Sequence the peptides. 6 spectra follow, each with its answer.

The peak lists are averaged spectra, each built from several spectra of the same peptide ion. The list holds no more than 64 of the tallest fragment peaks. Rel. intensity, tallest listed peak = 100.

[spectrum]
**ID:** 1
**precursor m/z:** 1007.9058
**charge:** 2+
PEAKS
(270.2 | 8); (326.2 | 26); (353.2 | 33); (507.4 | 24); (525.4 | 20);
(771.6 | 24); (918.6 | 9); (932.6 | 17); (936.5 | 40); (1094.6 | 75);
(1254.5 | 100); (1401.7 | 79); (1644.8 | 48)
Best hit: GGGAGAGDAFC[Carbamidomethyl]SAQEDGSSGEK [highly likely, 90%]
Share of listed intensity explained: 85%
Bond coverage: 6 of 21
Peak assignments: {"y_5": 507.4, "y_9": 936.5, "y_11": 1094.6, "y_12": 1254.5, "y_13": 1401.7, "y_16": 1644.8, "y_9-H2O": 918.6, "b_6-H2O": 353.2, "b_8-H2O": 525.4}

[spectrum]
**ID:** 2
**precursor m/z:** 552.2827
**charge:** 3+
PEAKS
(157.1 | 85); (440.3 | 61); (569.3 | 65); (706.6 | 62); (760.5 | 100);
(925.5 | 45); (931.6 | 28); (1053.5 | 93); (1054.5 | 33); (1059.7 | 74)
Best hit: GVSSGAHEVAWQWLK [highly likely, 90%]
Share of listed intensity explained: 50%
Bond coverage: 4 of 14
Peak assignments: {"y_5": 760.5, "y_8": 1059.7, "y_12++": 706.6, "b_2": 157.1}

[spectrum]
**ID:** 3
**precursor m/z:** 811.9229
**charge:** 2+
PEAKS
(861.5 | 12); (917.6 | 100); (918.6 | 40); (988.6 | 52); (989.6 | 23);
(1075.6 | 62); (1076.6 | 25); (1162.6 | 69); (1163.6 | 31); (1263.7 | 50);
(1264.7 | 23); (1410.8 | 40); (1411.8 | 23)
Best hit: IVFTSSAGTVNLEER [highly likely, 90%]
Share of listed intensity explained: 98%
Bond coverage: 6 of 14
Taxon: Zea mays
Peak assignments: {"y_8": 917.6, "y_9": 988.6, "y_10": 1075.6, "y_11": 1162.6, "y_12": 1263.7, "y_13": 1410.8, "y_8 iso1": 918.6, "y_9 iso1": 989.6, "y_10 iso1": 1076.6, "y_11 iso1": 1163.6, "y_12 iso1": 1264.7, "y_13 iso1": 1411.8}

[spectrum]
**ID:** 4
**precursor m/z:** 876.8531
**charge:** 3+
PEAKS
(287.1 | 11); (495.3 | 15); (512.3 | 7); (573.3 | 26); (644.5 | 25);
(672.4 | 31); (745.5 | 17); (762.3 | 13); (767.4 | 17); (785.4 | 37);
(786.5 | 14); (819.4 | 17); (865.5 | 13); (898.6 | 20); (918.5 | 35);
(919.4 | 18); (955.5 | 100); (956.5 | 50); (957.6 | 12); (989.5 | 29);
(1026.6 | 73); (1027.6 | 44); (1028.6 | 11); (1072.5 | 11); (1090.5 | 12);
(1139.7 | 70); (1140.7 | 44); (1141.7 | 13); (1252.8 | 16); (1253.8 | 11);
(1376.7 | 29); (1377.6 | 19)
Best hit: GVAGNIVHAVATTNAIIAGLIVIEAIK [almost certain, 99%]
Share of listed intensity explained: 93%
Bond coverage: 13 of 26
Peak assignments: {"y_5": 573.3, "y_5++": 287.1, "y_6": 672.4, "y_7": 785.4, "y_8": 898.6, "y_9": 955.5, "y_10": 1026.6, "y_11": 1139.7, "y_12": 1252.8, "b_6": 512.3, "b_9": 819.4, "b_10": 918.5, "b_11": 989.5, "b_12": 1090.5, "b_15": 1376.7, "b_16++": 745.5, "y_7-H2O": 767.4, "b_12-H2O": 1072.5, "b_14-H2O++": 644.5, "b_11++ or b_6-NH3": 495.3, "y_7 iso1": 786.5, "b_10 iso1": 919.4, "y_9 iso1": 956.5, "y_10 iso1": 1027.6, "y_11 iso1": 1140.7, "y_12 iso1": 1253.8, "b_15 iso1": 1377.6}

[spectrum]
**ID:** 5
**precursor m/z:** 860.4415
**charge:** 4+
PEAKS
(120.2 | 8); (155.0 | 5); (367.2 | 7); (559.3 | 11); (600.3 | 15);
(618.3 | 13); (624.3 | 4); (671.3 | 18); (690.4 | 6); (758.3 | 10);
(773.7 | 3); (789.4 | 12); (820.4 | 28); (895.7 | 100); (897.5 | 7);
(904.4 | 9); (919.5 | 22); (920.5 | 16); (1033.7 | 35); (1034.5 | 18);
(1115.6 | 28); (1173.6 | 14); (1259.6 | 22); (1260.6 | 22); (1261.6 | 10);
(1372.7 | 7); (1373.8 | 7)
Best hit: HYADLASKPFFQ[Deamidated]GLVDYIISGPVVAMVWEGK [highly likely, 90%]
Share of listed intensity explained: 81%
Bond coverage: 12 of 30
Taxon: Zea mays
Peak assignments: {"y_5": 618.3, "y_7": 820.4, "y_8": 919.5, "y_10": 1115.6, "y_12": 1259.6, "y_13": 1372.7, "b_5": 600.3, "b_6": 671.3, "b_7": 758.3, "b_15+++": 559.3, "b_16++": 895.7, "b_18++": 1033.7, "b_25+++": 897.5, "b_23++ or b_11-NH3": 1260.6, "F immonium": 120.2, "y_8 iso1": 920.5, "y_13 iso1": 1373.8}

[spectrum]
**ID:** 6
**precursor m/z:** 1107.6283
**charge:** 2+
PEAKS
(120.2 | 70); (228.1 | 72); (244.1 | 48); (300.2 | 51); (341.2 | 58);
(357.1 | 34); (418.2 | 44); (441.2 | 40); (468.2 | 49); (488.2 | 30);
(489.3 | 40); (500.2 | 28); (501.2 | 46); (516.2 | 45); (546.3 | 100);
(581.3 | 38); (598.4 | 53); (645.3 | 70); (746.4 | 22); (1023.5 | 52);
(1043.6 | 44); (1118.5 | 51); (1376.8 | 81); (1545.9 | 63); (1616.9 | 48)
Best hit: GSLNLLAGLGGFAVEAVVGAAVTK [highly likely, 90%]
Share of listed intensity explained: 48%
Bond coverage: 7 of 23
Peak assignments: {"y_4": 418.2, "y_5": 489.3, "y_6": 546.3, "y_7": 645.3, "y_11": 1043.6, "y_17": 1545.9, "y_18": 1616.9, "b_6": 598.4, "b_5-NH3": 468.2, "b_6-NH3": 581.3, "F immonium": 120.2}

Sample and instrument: The material is from Zea mays. Fragmentation technique: HCD. Low-resolution MS/MS; allow 0.5 m/z on fragment masses.